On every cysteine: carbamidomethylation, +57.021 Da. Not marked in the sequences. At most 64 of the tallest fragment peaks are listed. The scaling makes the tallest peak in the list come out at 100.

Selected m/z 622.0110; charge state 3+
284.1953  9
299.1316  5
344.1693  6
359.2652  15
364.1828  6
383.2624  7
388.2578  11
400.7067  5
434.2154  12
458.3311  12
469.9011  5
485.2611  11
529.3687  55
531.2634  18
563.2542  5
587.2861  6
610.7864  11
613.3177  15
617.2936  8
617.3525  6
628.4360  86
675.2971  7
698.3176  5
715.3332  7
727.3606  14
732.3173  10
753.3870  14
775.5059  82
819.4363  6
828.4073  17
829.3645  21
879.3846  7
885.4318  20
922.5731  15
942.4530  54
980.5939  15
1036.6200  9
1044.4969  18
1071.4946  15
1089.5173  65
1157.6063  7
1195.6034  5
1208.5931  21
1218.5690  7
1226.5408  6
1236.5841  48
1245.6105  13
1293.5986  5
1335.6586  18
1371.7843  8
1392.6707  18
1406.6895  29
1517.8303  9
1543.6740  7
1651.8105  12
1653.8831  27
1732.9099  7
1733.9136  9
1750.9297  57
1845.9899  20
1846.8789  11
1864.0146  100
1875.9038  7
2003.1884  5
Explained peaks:
- int. AVL, 284.1953
- y3, 359.2652
- b6²⁺, 364.1828
- int. VAVL, 383.2624
- y7²⁺, 388.2578
- b8-H2O²⁺, 434.2154
- y4, 458.3311
- b4, 485.2611
- y5, 529.3687
- b5, 613.3177
- y12-H2O²⁺, 617.3525
- y6, 628.4360
- b6, 727.3606
- b14²⁺, 753.3870
- y7, 775.5059
- b7, 828.4073
- b8, 885.4318
- y8, 922.5731
- b9, 942.4530
- y10, 1036.6200
- b10, 1089.5173
- a11, 1208.5931
- b11-H2O, 1218.5690
- b11, 1236.5841
- b12, 1335.6586
- b13, 1406.6895
- y15, 1653.8831
- y16-H2O, 1732.9099
- y16-NH3, 1733.9136
- y16, 1750.9297
- parent, 1864.0146
Possible identities:
1) LPHHQNTGGFFVAVLVK	0.99
Modified residues: none
Calculated mass: 1863.0155 Da
Matched intensity: 73%
Bonds covered: 13 of 16
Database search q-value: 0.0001
From protein: RNA cytosine C(5)-methyltransferase NSUN2 (Nsun2, Q1HFZ0)
Neutral mass: 1863.011 Da
Cleavage: one end was not made by the enzyme

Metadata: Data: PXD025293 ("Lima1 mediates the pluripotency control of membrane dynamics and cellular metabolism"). The origin of the sample is Mus musculus. Recorded for this sample: treatment: proximity-dependent biotinylation of Lima1 interactors; extract: anti-biotin antibody enrichment of biotinylated peptides. The proteins underwent trypsin digestion. Data were collected on timsTOF Pro. Fragments with a clear isotope pattern were recalculated as singly charged ions.